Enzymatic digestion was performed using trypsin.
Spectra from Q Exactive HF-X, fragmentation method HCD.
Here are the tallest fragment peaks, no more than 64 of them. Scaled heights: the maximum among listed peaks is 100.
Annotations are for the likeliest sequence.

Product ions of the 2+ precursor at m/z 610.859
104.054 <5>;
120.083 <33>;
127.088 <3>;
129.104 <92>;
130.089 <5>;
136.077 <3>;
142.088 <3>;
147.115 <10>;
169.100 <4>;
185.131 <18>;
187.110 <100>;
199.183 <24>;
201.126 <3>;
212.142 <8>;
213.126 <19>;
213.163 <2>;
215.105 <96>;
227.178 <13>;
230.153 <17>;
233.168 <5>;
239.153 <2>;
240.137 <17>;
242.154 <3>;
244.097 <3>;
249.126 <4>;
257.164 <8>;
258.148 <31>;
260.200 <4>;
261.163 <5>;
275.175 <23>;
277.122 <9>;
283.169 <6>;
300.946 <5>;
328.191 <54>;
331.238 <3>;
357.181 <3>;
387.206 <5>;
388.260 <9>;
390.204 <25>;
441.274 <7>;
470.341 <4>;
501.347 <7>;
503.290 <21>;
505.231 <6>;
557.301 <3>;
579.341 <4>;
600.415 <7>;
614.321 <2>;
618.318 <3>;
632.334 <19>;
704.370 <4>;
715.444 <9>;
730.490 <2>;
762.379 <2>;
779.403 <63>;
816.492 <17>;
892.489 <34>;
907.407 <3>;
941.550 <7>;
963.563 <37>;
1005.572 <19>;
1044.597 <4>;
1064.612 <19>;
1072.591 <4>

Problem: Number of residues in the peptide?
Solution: Residues: 11.

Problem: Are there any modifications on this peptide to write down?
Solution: Yes, this peptide carries carbamidomethylation on the N-terminus.

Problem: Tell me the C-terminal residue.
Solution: Residue: lysine (K).

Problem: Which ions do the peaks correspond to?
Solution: 147.115 y(1), 260.200 y(2), 331.238 y(3), 388.260 y(4), 501.347 y(5), 600.415 y(6), 715.444 y(7), 816.492 y(8), 963.563 y(9), 1064.612 y(10), 258.148 b(2), 130.089 y(1)-NH3, 240.137 b(2)-H2O, 387.206 b(3)-H2O, 129.104 a(1), 230.153 a(2), 242.154 internal-LGA, 328.191 internal-DVL, 120.083 imm F

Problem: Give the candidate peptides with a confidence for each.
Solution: (cam)-VTFTDVLGAIK
Confidence: fairly high

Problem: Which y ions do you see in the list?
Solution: y1, y2, y3, y4, y5, y6, y7, y8, y9 and y10.

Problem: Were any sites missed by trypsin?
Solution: It has none.

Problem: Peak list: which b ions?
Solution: b2.